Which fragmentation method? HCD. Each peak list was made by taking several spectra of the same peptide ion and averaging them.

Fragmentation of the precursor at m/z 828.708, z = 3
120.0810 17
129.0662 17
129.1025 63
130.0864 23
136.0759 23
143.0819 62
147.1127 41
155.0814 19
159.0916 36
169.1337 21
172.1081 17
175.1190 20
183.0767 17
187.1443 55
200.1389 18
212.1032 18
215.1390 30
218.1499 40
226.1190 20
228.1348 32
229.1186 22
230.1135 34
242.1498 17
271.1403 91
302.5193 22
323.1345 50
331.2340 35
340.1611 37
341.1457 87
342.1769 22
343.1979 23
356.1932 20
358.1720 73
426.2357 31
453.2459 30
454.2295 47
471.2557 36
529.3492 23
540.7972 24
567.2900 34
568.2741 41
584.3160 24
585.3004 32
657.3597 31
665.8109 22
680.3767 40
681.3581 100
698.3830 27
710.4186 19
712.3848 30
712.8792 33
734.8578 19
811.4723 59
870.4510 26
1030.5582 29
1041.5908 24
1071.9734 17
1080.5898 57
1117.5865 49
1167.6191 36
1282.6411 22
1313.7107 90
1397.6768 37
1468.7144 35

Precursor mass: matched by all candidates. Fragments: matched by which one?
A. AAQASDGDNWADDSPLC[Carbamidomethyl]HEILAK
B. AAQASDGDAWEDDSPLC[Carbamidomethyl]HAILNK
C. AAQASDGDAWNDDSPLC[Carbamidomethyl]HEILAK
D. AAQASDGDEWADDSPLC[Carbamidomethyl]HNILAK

A: AAQASDGDNWADDSPLC[Carbamidomethyl]HEILAK.

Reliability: high
What each peak is: 129.1025: y1-18 | 130.0864: y1-17 | 143.0819: b2 | 147.1127: y1 | 159.0916: imm. W | 200.1389: y2-18 | 218.1499: y2 | 271.1403: b3 | 331.2340: y3 | 342.1769: b4 | 358.1720: int(AQAS) | 540.7972: y9^2+ | 584.3160: y10^2+ | 710.4186: y6 | 734.8578: y13^2+ | 870.4510: y7 | 1071.9734: y19^2+ | 1080.5898: y9 | 1167.6191: y10 | 1282.6411: y11 | 1397.6768: y12 | 1468.7144: y13